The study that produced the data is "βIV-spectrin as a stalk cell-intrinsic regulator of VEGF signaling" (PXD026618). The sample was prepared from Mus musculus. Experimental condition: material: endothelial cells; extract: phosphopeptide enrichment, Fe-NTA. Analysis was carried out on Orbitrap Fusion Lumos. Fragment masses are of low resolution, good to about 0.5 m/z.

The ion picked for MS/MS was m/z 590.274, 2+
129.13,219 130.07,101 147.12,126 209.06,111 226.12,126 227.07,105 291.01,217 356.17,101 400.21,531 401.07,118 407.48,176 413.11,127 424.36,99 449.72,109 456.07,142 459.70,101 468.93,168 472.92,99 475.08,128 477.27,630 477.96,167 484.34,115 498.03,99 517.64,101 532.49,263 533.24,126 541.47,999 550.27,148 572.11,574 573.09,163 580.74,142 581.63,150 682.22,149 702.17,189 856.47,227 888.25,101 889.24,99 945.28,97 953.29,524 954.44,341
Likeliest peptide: no reliable match